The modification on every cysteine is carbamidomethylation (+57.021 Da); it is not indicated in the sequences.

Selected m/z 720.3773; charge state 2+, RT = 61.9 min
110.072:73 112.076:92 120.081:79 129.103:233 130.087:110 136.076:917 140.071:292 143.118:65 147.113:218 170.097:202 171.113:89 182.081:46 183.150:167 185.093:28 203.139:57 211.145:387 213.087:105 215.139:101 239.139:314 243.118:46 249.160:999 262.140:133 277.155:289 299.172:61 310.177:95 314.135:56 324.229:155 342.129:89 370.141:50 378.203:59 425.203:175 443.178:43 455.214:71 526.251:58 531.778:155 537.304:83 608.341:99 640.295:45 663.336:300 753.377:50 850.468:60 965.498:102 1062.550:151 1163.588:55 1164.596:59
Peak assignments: y1 +K 147.11; y2 +Y 310.18; y4 +NL 537.30; y5 +A 608.34; y7 +EL 850.47; y8 +D 965.50; y9 +P 1062.55; y9++ 531.78; y10 +T 1163.59; b2 +YI 277.16; b3 +T 378.20; y1-H2O 129.10; y1-NH3 130.09; a2 249.16; internal PD-CO 185.09; internal PD 213.09; internal IT 215.14; internal LAN 299.17; internal TPD 314.14; internal PDE 342.13; internal TPDE 443.18; internal PDEL 455.21; internal PDELA 526.25; internal PDELAN 640.30; Imm-Y 136.08; y10 13C 1164.60
ID: YITPDELANLYK (99%)
Mods: none
Molecular formula: C67H102N14O21
Monoisotopic mass: 1438.7344 Da
Precursor mass error: +3.9 ppm
Share of listed intensity explained: 61%
Cleavages seen: 8 of 11
Precursor neutral mass: 1438.740 Da
Order taken from the database: Y1-I2, E6-L7, N9-L10

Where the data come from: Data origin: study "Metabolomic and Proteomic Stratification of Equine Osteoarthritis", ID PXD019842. Taxonomy: Equus caballus. Protein cleavage by trypsin. The mass spectrometer was Q Exactive.